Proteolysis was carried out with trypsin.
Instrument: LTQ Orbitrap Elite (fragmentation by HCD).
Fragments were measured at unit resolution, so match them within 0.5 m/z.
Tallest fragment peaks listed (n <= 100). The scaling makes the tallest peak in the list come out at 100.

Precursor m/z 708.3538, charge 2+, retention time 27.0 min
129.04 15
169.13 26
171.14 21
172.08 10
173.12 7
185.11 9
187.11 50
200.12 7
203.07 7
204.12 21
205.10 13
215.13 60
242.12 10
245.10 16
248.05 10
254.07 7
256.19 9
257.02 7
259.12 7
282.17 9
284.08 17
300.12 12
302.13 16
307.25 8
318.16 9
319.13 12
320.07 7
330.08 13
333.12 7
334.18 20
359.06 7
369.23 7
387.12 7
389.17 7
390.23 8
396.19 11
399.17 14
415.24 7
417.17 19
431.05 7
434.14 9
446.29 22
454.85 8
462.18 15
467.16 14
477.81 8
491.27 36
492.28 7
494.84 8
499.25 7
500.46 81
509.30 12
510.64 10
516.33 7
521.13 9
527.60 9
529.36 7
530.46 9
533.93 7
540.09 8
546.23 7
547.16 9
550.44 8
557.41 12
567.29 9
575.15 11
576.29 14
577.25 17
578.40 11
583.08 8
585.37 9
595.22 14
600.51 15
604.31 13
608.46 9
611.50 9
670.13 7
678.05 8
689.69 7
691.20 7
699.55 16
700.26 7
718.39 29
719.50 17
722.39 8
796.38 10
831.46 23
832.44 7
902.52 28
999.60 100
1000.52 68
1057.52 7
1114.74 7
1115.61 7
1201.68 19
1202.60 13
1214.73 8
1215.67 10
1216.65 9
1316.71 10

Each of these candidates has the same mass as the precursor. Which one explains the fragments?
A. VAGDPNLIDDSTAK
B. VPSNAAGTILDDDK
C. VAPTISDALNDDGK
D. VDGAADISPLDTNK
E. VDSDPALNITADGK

E, namely VDSDPALNITADGK.

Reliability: 0.99
Marked peaks: y1-18 at 129.04 | a2 at 187.11 | y2 at 204.12 | b2 at 215.13 | b3-18 at 284.08 | b3 at 302.13 | y3 at 319.13 | a4 at 389.17 | y4 at 390.23 | b4-18 at 399.17 | b4 at 417.17 | y5 at 491.27 | y5 M+1 at 492.28 | y10^2 at 500.46 | b6-18 at 567.29 | b6 at 585.37 | y6 at 604.31 | p-18^2 at 699.55 | y7 at 718.39 | y7 M+1 at 719.50 | y8 at 831.46 | y8 M+1 at 832.44 | y9 at 902.52 | y10 at 999.60 | y10 M+1 at 1000.52 | y11 at 1114.74 | y12 at 1201.68 | y12 M+1 at 1202.60 | y13 at 1316.71